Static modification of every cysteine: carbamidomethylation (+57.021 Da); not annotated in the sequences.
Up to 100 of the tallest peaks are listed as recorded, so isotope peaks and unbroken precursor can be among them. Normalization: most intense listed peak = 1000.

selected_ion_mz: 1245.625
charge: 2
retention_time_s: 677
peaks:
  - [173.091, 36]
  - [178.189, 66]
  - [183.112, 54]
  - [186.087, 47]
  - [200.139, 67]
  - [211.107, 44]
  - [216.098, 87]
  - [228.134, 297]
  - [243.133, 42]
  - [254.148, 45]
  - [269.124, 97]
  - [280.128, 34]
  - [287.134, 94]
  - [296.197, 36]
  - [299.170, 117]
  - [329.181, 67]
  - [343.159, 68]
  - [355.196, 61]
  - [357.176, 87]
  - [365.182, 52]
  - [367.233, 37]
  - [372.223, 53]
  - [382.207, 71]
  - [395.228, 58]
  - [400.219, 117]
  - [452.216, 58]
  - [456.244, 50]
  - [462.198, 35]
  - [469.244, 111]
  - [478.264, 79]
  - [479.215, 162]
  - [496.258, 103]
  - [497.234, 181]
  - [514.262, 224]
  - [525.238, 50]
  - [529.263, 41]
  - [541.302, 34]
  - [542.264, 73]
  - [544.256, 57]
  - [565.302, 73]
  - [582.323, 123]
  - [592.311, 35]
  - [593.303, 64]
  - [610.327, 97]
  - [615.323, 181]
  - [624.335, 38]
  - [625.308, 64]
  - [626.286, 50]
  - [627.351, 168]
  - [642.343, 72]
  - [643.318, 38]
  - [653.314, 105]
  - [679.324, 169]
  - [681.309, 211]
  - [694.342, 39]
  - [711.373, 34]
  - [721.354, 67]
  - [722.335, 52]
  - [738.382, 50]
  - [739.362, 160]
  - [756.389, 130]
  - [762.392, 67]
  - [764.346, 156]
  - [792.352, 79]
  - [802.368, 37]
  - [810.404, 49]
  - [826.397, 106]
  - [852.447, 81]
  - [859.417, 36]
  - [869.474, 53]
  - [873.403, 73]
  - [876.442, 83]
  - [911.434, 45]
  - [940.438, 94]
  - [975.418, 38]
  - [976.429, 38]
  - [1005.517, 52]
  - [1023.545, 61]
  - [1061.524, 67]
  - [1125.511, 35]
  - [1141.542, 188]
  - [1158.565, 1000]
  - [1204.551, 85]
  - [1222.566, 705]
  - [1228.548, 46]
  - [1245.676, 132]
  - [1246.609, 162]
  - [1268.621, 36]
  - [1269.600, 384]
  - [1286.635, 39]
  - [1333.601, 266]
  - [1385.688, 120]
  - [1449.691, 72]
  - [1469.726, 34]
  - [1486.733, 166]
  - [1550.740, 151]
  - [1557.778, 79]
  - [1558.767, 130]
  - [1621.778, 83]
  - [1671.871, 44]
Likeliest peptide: LNATNIELATVQPGQNFHM[+15.9949]FTK [0.99]
Elemental formula: C110H172N30O34S | Intensity explained: 61% | Backbone bonds with an ion: 16 of 21 | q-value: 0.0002 | Order taken from the database: L1-N2, V11-Q12, G14-Q15, F20-K22
Peaks accounted for: 1158.565 is y10-CH4SO, 1222.566 is y10, 228.134 is b2, 1333.601 is y11-NH3, 514.262 is b5, 681.309 is int PGQNFH, 497.234 is b5-NH3, 615.323 is y5-CH4SO, 679.324 is y5, 627.351 is b6, 1486.733 is y13-CH4SO, 739.362 is b7-NH3, 1550.740 is y13, 756.389 is b7, 1385.688 is y12-CH4SO, 400.219 is b4, 299.170 is b3, 826.397 is y6, 269.124 is int NAT-H2O, 610.327 is b6-NH3, 287.134 is int NAT, 940.438 is y7, 357.176 is int NIE, 1204.551 is y10-H2O, 1621.778 is y14, 852.447 is b8-NH3, 1557.778 is y14-CH4SO, 478.264 is y4-CH4SO, 542.264 is y4, 1449.691 is y12, 382.207 is b4-H2O, 200.139 is a2, 762.392 is y6-CH4SO, 329.181 is int TNI, 1023.545 is b10-H2O, 395.228 is y3, 372.223 is a4, 869.474 is b8, 738.382 is b7-H2O, 525.238 is y4-NH3, 211.107 is b2-NH3, 1286.635 is y11-CH4SO, 859.417 is y15-NH3++, 1125.511 is y9

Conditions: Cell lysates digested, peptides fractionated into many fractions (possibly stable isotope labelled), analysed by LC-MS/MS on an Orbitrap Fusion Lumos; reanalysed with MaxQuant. The peptides come from proteins digested with trypsin. Recorded on Orbitrap Fusion Lumos.